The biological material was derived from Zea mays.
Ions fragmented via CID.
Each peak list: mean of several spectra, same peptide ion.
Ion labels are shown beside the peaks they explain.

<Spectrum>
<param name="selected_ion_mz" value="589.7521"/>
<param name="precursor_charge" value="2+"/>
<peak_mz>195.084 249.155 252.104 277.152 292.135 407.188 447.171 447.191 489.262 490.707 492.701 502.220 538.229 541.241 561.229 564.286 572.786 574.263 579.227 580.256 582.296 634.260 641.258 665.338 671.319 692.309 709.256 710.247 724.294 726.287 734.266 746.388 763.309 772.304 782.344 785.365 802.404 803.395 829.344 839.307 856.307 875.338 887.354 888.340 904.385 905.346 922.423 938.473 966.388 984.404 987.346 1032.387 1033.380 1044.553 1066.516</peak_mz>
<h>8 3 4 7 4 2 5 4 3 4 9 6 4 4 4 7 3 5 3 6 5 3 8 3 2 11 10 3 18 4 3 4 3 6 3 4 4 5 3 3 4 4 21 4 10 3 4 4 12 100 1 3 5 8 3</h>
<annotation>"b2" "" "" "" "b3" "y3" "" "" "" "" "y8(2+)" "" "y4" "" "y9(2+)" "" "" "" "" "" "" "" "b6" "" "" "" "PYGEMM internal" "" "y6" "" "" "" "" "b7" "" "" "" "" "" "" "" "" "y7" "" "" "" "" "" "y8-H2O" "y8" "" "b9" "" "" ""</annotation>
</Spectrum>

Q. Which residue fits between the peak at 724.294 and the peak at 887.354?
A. The residue matching the gap of 163.060 is tyrosine (Y), residue mass 163.063.

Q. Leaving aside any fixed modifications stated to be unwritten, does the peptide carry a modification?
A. Negative.

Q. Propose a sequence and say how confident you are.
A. GHPYGEMMEK
Match probability: 99%

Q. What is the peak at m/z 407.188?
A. The peak at m/z 407.188 is assigned to y3, which represents the last 3 residues (MEK), charge 1+.